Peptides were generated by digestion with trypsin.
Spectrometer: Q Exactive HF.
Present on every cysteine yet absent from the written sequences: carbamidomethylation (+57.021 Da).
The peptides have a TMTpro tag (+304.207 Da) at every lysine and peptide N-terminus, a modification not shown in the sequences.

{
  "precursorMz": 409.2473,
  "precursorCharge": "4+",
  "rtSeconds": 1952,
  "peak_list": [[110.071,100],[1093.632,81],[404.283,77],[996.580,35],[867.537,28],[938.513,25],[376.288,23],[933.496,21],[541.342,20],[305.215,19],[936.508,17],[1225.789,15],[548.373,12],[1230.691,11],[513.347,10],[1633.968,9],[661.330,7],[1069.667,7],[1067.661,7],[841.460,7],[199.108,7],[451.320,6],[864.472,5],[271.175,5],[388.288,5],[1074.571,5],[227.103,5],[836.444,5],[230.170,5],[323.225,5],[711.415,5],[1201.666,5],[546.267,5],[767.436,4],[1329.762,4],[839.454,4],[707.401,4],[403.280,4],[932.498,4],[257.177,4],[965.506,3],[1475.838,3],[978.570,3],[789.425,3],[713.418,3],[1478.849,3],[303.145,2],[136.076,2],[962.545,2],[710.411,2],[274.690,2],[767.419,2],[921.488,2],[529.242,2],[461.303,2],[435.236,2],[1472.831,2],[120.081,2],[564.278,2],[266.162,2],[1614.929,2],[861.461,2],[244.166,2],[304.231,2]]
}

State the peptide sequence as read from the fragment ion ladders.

Charge 4+ and m/z 409.2473 put the neutral mass of the precursor at 1632.960 Da.

y series, C-terminal end first, starting from the mass of water plus a proton (19.018):
y1 451.320: +432.302 = K(+304.21)
y2 548.373: +97.053 = P
y4 867.537: +319.164 = a mass that would fit R + Y
y5 996.580: +129.043 = E
y6 1093.632: +97.052 = P
y7 1230.691: +137.059 = H
Whole peptide (MH+) minus the last y ion: 403.28 = V with the terminal +304.21

From a start of one proton (1.007), the b ions read from the N-terminal end:
b1 404.283: +403.276 = V with the terminal +304.21
b2 541.342: +137.059 = H
b4 767.436: +226.094 = a mass that would fit E + P

That gives VHPE[319.164 Da]PK; these steps do not settle the rest.

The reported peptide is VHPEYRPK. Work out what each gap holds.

- YR: calculated 319.164, observed 319.164
Whole peptide: calculated 1632.960 Da, measured 1632.960.

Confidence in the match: 99%
Peak labels: 110.071 H immonium, 136.076 Y immonium, 199.108 int PE-CO, 227.103 int PE, 271.175 b2++, 274.690 y2++, 305.215 whole tag, 376.288 a1, 404.283 b1, 451.320 y1, 513.347 a2, 541.342 b2, 546.267 int PEYR, 548.373 y2, 767.436 b4, 867.537 y4, 978.570 y5-H2O, 996.580 y5, 1093.632 y6, 1230.691 y7, 1633.968 parent